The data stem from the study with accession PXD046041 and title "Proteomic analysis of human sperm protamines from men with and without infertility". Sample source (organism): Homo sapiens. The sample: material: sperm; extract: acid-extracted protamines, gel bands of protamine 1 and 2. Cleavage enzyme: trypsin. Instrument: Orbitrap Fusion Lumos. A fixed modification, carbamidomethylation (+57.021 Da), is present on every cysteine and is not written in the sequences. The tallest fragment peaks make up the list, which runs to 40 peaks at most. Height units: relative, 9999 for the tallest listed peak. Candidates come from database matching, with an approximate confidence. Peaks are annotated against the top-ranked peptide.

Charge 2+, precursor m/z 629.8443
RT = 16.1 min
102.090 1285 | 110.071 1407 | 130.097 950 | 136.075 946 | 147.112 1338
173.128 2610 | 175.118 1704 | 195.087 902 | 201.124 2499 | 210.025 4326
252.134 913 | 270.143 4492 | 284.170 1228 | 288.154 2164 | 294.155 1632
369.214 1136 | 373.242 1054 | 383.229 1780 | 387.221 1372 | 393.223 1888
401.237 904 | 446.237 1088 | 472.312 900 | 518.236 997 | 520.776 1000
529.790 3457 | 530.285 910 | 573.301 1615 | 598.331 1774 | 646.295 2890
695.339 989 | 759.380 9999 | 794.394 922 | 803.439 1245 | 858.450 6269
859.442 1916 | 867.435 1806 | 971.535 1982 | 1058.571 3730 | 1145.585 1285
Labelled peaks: 110.071 -> Imm-H | 147.112 -> y1 | 173.128 -> a2 | 201.124 -> b2 | 270.143 -> b3-18 | 284.170 -> y2 | 288.154 -> b3 | 373.242 -> a4 | 383.229 -> b4-18 | 387.221 -> int SSLV | 401.237 -> b4 | 518.236 -> y4 | 520.776 -> y9-18(2+) | 529.790 -> y9(2+) | 573.301 -> y10(2+) | 646.295 -> y5 | 759.380 -> y6 | 858.450 -> y7 | 971.535 -> y8 | 1058.571 -> y9 | 1145.585 -> y10
Assignment: LSSLVIQM(+31.99)AHK [probable, 90%]
Modified residues: dioxidation on M8 | Chemical formula: C54H95N15O17S | Mass error: -0.8 ppm | Share of listed intensity explained: 67% | Bonds covered: 9 of 10 | Source protein: A-kinase anchor protein 4 (AKAP4, Q5JQC9) | Position in protein: 224-234 | Protein's organism: Homo sapiens | Precursor neutral mass: 1257.674 Da | Stretches of unproven order: M8-A9